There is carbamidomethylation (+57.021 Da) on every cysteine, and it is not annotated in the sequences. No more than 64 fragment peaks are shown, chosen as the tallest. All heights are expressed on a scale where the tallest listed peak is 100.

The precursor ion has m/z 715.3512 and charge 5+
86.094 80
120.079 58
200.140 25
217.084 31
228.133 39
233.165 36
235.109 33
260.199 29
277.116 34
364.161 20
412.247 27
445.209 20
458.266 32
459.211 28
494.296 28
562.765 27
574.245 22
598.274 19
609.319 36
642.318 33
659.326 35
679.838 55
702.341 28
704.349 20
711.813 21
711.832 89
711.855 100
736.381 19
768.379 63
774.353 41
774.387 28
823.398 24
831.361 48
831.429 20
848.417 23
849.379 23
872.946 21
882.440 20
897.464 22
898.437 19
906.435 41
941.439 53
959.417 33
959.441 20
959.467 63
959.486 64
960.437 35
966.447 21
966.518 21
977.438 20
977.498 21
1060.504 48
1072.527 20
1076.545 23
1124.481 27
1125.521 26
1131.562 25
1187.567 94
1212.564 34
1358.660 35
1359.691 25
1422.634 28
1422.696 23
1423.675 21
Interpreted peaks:
260.199 y2 +LK
494.296 y4 +SF
609.319 y5 +D
977.438 y8 +ACH
1124.481 y9 +M(ox)
598.274 y10^2+ +A
1422.634 y13 +GGL
711.832 y13^2+
768.379 y14^2+ +I
1076.545 y19^2+
458.266 b4
659.326 b6 +NS
774.353 b7 +D
959.441 b9 +GQ
1072.527 b10 +L
1187.567 b11 +D
849.379 b15^2+
960.437 y8-17
872.946 y16-18^2+
642.318 b6-17
941.439 b9-18
200.140 int(LN-28)
228.133 int(LN)
235.109 int(FS)
277.116 int(EF)
86.094 imm(L/I)
120.079 imm(F)
Matches:
#1 KLDTNSDGQLDFSEFLNLIGGLAM(ox)ACHDSFLK (0.99)
Theoretical neutral mass: 3571.6963 Da
Precursor mass error: +6.5 ppm
Intensity explained: 47%
Observed mass: 3571.720 Da
Stretches of unproven order: K1-T4, N5-S6, G8-Q9, F12-S13, E14-F15, L16-L18, G20-L22, A25-H27, S29-F30, L31-K32

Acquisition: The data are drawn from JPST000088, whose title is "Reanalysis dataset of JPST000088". The sample was obtained from Homo sapiens. Protein digestion was performed with trypsin. Spectra were acquired on TripleTOF 5600.